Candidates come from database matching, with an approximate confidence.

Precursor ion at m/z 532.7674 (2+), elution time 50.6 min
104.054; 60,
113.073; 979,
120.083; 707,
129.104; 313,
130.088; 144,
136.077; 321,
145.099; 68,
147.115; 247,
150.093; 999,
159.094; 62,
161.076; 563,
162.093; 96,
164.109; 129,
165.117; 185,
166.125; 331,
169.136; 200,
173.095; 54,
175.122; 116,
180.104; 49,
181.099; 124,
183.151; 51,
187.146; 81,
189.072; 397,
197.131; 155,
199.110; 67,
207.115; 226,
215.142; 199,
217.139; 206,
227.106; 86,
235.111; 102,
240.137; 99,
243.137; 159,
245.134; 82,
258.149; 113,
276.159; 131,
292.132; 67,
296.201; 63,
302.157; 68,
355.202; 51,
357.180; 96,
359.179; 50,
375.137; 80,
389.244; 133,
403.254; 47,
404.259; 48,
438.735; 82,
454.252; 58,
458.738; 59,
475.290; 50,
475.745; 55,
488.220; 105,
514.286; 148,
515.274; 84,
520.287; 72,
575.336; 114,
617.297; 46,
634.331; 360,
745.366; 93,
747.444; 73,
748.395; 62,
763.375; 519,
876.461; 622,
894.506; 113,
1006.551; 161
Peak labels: 147.12 (y1+), 276.16 (y2+), 389.24 (y3+), 520.29 (y4+), 634.33 (y5+), 763.38 (y6+), 876.46 (y7+), 438.74 (y7++), 189.07 (b2+), 302.16 (b3+), 129.10 (y1-H2O+), 130.09 (y1-NH3+), 258.15 (y2-H2O+), 745.37 (y6-H2O+), 161.08 (a2+), 357.18 (internal LEN), 359.18 (internal NML), 375.14 (internal ENM), 488.22 (internal MLEN), 104.05 (immonium M)
Interpretation: GMLENMLEK
Certainty: very high
Chemical formula: C44H77N11O15S2
Calculated monoisotopic mass: 1063.5042 Da
Precursor error: +15.1 ppm
Intensity explained: 37%
Cleavages seen: 7 of 8
Precursor neutral mass: 1063.520 Da
Order taken from the database: G1-M2

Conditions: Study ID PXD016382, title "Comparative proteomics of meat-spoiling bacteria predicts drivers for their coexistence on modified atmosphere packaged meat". The protease here was trypsin. MS instrument: Q Exactive HF-X | fragmentation: HCD.